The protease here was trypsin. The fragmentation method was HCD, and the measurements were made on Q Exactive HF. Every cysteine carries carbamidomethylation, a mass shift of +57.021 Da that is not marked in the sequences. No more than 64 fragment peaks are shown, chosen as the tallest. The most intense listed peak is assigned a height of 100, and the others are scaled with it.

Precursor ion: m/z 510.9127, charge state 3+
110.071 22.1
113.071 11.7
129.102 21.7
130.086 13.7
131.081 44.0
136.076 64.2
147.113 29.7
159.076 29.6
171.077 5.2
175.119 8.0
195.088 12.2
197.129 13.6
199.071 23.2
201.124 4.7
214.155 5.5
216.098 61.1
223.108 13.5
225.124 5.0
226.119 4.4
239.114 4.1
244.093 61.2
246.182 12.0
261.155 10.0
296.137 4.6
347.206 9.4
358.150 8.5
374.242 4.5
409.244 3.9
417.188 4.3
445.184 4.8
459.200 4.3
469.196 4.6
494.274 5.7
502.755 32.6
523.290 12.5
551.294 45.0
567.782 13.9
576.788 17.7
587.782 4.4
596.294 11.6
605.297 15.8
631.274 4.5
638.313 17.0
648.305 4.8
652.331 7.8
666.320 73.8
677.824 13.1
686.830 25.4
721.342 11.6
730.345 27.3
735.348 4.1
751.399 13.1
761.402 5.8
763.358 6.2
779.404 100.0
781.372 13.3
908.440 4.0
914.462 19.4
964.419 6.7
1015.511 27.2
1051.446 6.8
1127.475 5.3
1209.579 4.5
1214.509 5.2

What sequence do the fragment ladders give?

From precursor m/z 510.9127 and charge 3+, the neutral mass comes to 1529.716 Da.

The y-ion series, read from the C-terminus, with a start of 19.018 (water plus a proton):
y1 147.113: +128.095 = K
y2 246.182: +99.069 = V
y3 409.244: +163.062 = Y
y4 523.290: +114.046 = N
y5 638.313: +115.023 = D
y6 751.399: +113.086 = L/I
y7 914.462: +163.063 = Y
y8 1015.511: +101.049 = T
y10 1209.579: +194.068 = a gap consistent with G + H
Going from the last y ion to the whole peptide (MH+): 321.14 = a gap that this step does not resolve

So far the sequence reads [321.14 Da][194.068 Da]TYLDNYVK, with masses in place of the unread parts. Leu and Ile weigh the same, so both are written L.

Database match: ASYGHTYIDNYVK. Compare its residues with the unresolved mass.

321.14 Da is ASY, whose residues add up to 321.132.
194.068 Da is GH, whose residues add up to 194.080.
The peptide's calculated mass is 1529.715 Da.

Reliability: very strong, 99%
Interpreted peaks:
147.113 y1
246.182 y2
409.244 y3
523.290 y4
638.313 y5
751.399 y6
914.462 y7
1015.511 y8
576.788 y9++
1209.579 y10
605.297 y10++
686.830 y11++
730.345 y12++
159.076 b2
129.102 y1-H2O
130.086 y1-NH3
567.782 y9-H2O++
596.294 y10-H2O++
677.824 y11-H2O++
721.342 y12-H2O++
131.081 a2
195.088 internal-GH
239.114 internal-HT
296.137 internal-GHT
358.150 internal-YGH
445.184 internal-SYGH
459.200 internal-YGHT
110.071 immonium H
136.076 immonium Y